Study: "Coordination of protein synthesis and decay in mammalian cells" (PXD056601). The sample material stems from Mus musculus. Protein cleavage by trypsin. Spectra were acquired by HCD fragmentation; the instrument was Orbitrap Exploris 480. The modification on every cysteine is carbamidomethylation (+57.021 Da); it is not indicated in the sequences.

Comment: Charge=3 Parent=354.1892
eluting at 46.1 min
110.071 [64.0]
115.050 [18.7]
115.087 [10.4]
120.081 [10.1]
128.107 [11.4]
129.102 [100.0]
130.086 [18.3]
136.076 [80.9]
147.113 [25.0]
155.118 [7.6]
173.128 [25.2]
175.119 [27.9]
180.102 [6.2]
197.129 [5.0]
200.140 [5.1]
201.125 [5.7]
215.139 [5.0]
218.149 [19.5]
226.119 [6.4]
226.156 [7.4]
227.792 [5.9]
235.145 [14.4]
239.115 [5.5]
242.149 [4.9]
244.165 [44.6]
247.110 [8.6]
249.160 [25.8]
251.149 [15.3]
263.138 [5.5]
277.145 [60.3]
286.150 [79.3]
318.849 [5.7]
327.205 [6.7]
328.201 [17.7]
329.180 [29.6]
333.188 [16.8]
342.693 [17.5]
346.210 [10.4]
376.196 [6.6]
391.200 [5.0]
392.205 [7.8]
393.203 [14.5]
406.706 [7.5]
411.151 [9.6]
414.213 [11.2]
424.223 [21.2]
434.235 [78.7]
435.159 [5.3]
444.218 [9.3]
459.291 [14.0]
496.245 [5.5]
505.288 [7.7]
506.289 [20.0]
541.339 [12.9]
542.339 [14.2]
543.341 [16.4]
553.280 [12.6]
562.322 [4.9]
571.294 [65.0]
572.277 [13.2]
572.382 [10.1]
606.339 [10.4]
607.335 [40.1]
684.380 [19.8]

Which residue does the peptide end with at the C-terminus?
Arginine, written R.

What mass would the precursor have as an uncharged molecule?
First m/z − 1.00728, then × 3: 1059.546 Da.

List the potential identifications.
GGVYLHTSAR
Estimated probability: 99%
Not ruled out: none

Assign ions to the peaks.
136.076 [Imm-Y]; 286.150 [y5++]; 434.235 [y4+]; 571.294 [y5+]; 110.071 [Imm-H]; 277.145 [y5-H2O++]; 175.119 [y1+]; 424.223 [y7++]; 684.380 [y6+]; 115.050 [b2+]; 342.693 [y6++]; 333.188 [y3+]; 251.149 [internal-LH]; 235.145 [internal-VY-CO]; 553.280 [y5-H2O+]; 414.213 [internal-YLH]; 239.115 [internal-HT]; 263.138 [internal-VY]